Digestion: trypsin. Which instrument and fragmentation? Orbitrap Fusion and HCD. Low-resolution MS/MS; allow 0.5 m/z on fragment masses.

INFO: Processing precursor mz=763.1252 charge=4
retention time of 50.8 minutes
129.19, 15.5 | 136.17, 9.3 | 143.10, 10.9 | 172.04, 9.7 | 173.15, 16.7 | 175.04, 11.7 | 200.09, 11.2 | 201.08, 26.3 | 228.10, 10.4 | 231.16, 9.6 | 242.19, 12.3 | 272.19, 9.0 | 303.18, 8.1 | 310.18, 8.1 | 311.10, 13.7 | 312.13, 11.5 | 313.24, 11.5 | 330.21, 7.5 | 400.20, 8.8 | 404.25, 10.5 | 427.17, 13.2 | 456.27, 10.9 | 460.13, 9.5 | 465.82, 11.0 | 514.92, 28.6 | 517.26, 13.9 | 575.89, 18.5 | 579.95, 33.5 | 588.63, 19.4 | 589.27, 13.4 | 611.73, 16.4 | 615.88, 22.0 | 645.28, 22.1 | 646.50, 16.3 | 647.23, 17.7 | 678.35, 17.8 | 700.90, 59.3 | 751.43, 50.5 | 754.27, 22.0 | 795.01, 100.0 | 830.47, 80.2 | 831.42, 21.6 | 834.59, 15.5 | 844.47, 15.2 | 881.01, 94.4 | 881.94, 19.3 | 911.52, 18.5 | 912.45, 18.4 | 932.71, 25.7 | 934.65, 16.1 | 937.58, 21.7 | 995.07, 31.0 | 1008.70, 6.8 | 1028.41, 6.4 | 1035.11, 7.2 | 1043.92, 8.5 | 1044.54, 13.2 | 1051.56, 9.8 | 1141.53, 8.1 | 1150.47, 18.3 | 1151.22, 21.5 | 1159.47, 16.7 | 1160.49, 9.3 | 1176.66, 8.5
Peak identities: no ion series assigned
Putative peptide: no confident match
Precursor neutral mass: 3048.472 Da